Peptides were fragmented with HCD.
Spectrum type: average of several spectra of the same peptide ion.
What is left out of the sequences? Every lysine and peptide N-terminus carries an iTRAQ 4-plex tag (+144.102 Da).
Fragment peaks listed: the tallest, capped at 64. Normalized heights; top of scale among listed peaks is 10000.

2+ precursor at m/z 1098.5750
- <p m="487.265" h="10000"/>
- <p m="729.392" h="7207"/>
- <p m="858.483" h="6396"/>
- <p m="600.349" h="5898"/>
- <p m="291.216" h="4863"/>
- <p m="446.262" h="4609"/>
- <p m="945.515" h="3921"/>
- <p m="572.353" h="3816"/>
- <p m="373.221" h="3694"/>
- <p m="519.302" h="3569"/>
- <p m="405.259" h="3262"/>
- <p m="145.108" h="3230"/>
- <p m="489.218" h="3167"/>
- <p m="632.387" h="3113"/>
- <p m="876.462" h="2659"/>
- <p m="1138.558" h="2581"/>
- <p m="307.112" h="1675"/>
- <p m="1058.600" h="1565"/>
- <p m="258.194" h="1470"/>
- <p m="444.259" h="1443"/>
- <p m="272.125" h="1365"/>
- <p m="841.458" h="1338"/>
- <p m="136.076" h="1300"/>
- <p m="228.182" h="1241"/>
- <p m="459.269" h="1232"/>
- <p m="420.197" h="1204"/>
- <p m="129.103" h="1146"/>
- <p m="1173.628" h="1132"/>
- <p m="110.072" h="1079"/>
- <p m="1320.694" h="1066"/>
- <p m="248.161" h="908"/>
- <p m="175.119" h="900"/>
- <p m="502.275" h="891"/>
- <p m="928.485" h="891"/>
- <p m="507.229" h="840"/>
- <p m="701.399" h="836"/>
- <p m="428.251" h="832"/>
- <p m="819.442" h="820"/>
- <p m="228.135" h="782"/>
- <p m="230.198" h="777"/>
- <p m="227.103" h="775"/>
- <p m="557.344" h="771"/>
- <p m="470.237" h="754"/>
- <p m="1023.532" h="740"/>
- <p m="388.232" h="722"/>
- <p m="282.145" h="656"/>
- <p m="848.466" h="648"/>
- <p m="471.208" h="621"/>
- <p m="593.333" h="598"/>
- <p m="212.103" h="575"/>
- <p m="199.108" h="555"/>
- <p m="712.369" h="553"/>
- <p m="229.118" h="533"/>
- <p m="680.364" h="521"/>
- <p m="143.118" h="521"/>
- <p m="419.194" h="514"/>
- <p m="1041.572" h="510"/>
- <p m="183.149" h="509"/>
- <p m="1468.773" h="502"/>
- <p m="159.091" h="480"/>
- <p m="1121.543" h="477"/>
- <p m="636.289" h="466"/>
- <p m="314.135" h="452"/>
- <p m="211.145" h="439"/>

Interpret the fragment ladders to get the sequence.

The precursor, m/z 1098.5750 with charge state 2+, has neutral mass 2195.135 Da.

y series, C-terminal end first, starting from the mass of water plus a proton (19.018):
y1 291.216: +272.198 = K(+144.10)
y2 405.259: +114.043 = N
y3 519.302: +114.043 = N
y4 632.387: +113.085 = L/I
y6 858.483: +226.096 = a gap that fits E + P (order open)
y7 945.515: +87.032 = S
y8 1058.600: +113.085 = L/I
y9 1173.628: +115.028 = D
y10 1320.694: +147.066 = F
What is left from the last y ion to MH+: 875.45 = an unassigned stretch

b ions in order from the N-terminus, measured from a proton (1.007):
b1 258.194: +257.187 = L/I with the terminal +144.10
b2 373.221: +115.027 = D
b3 487.265: +114.044 = N
b4 600.349: +113.084 = L/I
b5 729.392: +129.043 = E
b6 876.462: +147.070 = F
b7 1023.532: +147.070 = F
b8 1138.558: +115.026 = D

What the steps support is LDNLEFFDLS(226.096 Da)LNNK; they leave the rest open. Each L may be isoleucine.

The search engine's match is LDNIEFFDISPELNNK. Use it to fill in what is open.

The gap of 226.096 is PE, calculated 226.095.
The whole peptide comes to 2195.135 Da, against 2195.135 measured.

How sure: confident
Assignments: {"291.216": "y1", "405.259": "y2", "519.302": "y3", "632.387": "y4", "858.483": "y6", "945.515": "y7", "1058.600": "y8", "1173.628": "y9", "1320.694": "y10", "258.194": "b1", "373.221": "b2", "487.265": "b3", "600.349": "b4", "729.392": "b5", "876.462": "b6", "1023.532": "b7", "1138.558": "b8", "388.232": "y2-NH3", "502.275": "y3-NH3", "841.458": "y6-NH3", "928.485": "y7-NH3", "1041.572": "y8-NH3", "470.237": "b3-NH3", "712.369": "b5-NH3", "230.198": "a1", "459.269": "a3", "572.353": "a4", "701.399": "a5", "848.466": "a6", "199.108": "int. PE-CO", "227.103": "int. PE", "228.135": "int. NI", "229.118": "int. DI", "314.135": "int. SPE", "145.108": "intact tag"}